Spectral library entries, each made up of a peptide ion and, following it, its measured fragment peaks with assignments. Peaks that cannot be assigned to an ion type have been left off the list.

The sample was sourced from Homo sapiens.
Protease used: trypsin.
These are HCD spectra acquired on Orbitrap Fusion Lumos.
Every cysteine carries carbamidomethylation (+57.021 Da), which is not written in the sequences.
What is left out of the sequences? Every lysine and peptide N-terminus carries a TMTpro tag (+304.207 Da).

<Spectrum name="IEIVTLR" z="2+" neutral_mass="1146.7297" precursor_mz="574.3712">
<masses>158.092 175.119 271.176 288.203 305.214 372.224 389.250 390.304 418.299 471.293 488.319 547.341 565.367 601.403 632.431 660.425 730.445 759.494 842.530 860.541 955.614</masses>
<heights>16 100 20 14 11 17 11 14 28 6 8 60 12 48 7 85 33 53 31 36 7</heights>
<annotation>"y1-NH3" "y1" "y2-NH3" "y2" "tag ion" "y3-NH3" "y3" "a1" "b1" "y4-NH3" "y4" "b2" "parent-H2O²⁺" "y5" "a3" "b3" "y6" "b4" "b5-H2O" "b5" "b6-H2O"</annotation>
</Spectrum>
Estimated confidence: 99%